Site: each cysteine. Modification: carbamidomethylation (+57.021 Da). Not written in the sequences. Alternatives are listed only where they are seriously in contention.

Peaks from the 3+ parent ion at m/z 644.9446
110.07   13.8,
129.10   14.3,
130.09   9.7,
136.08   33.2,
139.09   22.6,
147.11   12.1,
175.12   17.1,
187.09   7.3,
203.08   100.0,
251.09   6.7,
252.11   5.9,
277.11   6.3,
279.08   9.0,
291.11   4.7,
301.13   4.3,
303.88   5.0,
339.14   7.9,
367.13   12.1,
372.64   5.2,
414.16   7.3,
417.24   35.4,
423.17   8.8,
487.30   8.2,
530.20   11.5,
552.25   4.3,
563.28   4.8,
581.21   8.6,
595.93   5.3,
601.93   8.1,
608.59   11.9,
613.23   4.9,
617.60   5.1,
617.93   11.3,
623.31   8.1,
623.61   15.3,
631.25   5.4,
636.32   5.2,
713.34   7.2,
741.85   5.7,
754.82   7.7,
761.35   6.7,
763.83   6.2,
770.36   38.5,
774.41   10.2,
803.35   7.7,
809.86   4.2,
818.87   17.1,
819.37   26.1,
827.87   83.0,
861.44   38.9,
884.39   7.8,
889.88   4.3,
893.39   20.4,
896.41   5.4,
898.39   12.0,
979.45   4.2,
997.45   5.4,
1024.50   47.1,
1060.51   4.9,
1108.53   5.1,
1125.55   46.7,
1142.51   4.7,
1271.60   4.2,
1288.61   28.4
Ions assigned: {"y1": 147.11, "y6": 774.41, "y7": 861.44, "y8": 1024.50, "y9": 1125.55, "y9 2+": 563.28, "y10": 1288.61, "y11 2+": 713.34, "y12 2+": 741.85, "y13 2+": 770.36, "y14 2+": 827.87, "y14 3+": 552.25, "y15 2+": 893.39, "y15 3+": 595.93, "b2": 279.08, "y1-H2O": 129.10, "y1-NH3": 130.09, "y9-NH3": 1108.53, "y13-H2O 2+": 761.35, "y14-H2O 2+": 818.87, "y14-NH3 2+": 819.37, "y15-H2O 2+": 884.39, "b6-CH4SO": 581.21, "a2": 251.09, "precursor-CH4SO 3+": 623.61, "internal-GGH": 252.11, "internal-HY": 301.13, "internal-N(deam)GGH": 367.13, "imm(H)": 110.07, "imm(Y)": 136.08}
Hits:
1) M(ox)MN(deam)GGHYTYSENRVEK | 90%
2) MM(ox)N(deam)GGHYTYSENRVEK | 5%
Localization is not certain.
Molecular formula: C80H121N23O29S2; Precursor error: -1.2 ppm; Cleavages seen: 11 of 15; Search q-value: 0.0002; Protein match: Parkinson disease protein 7 (PARK7, Q99497); Species: Homo sapiens; Neutral mass: 1931.812 Da

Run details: Sample source (organism): Homo sapiens. Recorded for this sample: material: right atrium biopsy; clinical group: mitral valve regurgitation; fraction: 12. The digesting enzyme was trypsin. Note that the data were acquired on Q Exactive with HCD fragmentation.